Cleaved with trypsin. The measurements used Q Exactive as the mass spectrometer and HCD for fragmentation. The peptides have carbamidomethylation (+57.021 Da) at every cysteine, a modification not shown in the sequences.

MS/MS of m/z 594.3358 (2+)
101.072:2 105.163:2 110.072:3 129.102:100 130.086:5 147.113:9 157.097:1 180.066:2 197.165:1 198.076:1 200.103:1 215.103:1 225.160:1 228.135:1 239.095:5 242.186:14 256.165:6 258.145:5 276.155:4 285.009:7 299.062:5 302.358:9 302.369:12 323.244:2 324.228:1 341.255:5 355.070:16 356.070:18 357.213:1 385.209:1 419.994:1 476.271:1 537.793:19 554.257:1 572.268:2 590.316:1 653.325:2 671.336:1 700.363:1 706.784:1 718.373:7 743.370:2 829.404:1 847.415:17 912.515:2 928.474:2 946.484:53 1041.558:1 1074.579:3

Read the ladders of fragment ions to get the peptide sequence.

Precursor m/z 594.3358 at 2+ works out to 1186.657 Da neutral mass.

y fragments, read from the C-terminus, starting with one water and one proton (19.018):
y1 147.113: +128.095 = K
y2 276.155: +129.042 = a mass that would fit E
y4 476.271: +200.116 = a gap consistent with L/I + S, or T + V
y5 590.316: +114.045 = N
y6 718.373: +128.057 = Q
y7 847.415: +129.042 = E
y8 946.484: +99.069 = V
y9 1074.579: +128.095 = K
Spacing between the final y ion and MH+: 113.09 = L/I

b ions read from the N-terminal end; the starting point is a proton (1.007):
b2 242.186: +241.179 = a gap consistent with K + L/I
b3 341.255: +99.069 = V
b(n) 912.515: +571.260 = an open gap
b(n) 1041.558: +129.043 = a mass that would fit E
Step from the final b ion to the whole peptide (MH+ - H2O): 128.10 = K

Putting the steps together: LKVEQN<200.116><129.043>K. This is not a full sequence. L = Leu or Ile.

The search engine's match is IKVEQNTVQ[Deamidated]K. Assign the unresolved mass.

TV accounts for the 200.116 gap (calc. 200.116).
Q[Deamidated] accounts for the 129.043 gap (calc. 129.043).
Total: 1186.656 Da calculated, 1186.657 Da from the precursor.

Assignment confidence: 0.99
Interpreted peaks: imm(Q) at 101.07 | y1-H2O at 129.10 | y1-NH3 at 130.09 | y1 at 147.11 | b2-NH3 at 225.16 | b2 at 242.19 | y2-H2O at 258.15 | y2 at 276.16 | b3-H2O at 323.24 | b3-NH3 at 324.23 | b3 at 341.26 | y3-H2O at 357.21 | y4 at 476.27 | y9++ at 537.79 | y5 at 590.32 | y6-H2O at 700.36 | y6 at 718.37 | y7-H2O at 829.40 | y7 at 847.42 | b8 at 912.52 | y8-H2O at 928.47 | y8 at 946.48 | b9 at 1041.56 | y9 at 1074.58